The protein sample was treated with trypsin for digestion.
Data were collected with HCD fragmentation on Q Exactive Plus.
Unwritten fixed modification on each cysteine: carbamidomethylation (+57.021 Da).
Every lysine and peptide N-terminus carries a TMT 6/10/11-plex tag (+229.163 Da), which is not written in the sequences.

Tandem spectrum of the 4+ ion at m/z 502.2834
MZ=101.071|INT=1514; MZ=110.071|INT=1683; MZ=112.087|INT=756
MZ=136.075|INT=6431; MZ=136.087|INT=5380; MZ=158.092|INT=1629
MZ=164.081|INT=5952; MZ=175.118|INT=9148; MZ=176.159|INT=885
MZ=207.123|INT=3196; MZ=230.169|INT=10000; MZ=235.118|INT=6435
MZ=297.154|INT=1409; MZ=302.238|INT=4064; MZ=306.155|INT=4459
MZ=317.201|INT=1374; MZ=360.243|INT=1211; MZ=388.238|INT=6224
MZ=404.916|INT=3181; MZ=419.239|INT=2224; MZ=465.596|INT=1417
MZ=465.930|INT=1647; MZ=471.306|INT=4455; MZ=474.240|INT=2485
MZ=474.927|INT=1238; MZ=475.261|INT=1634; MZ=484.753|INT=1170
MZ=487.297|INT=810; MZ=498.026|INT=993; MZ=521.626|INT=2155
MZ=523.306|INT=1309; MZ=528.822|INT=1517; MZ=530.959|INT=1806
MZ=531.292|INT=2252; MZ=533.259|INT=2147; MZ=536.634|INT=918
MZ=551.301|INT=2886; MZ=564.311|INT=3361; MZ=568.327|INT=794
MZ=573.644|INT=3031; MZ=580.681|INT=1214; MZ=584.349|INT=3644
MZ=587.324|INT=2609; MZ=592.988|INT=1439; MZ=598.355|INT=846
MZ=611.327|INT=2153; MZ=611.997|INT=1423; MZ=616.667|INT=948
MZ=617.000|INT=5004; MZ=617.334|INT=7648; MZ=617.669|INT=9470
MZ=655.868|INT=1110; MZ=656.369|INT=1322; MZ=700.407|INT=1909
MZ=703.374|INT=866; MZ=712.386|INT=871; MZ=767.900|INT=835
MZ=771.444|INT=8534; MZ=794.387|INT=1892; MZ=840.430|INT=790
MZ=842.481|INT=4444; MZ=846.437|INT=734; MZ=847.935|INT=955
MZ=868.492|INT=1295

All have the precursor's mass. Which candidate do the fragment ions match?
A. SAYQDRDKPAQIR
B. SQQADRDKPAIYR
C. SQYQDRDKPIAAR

The peptide is SAYQDRDKPAQIR (A). Matched ions (b and y): 14 for A, 2 for B and 2 for C.

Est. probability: 0.99
Marked peaks:
cleaved tag: 230.169
y1: 175.118
immonium Y: 136.075
b2: 388.238
y6++: 471.306
y5: 584.349
y8+++: 404.916
b11+++: 573.644
b3: 551.301
b10+++ isotope: 531.292
b7++: 533.259
b5: 794.387
b10+++: 530.959
b8+++ isotope: 475.261
y1-NH3: 158.092
y7++: 528.822
immonium Q: 101.071
internal PAQ: 297.154
b1: 317.201
y9-NH3++ isotope: 656.369
a3: 523.306
b8+++: 474.927
a2: 360.243
y9-NH3++: 655.868
parent-NH3++++: 498.026
b8-NH3++: 703.374
y8-NH3++: 598.355
y4: 487.297
immonium R-NH3: 112.087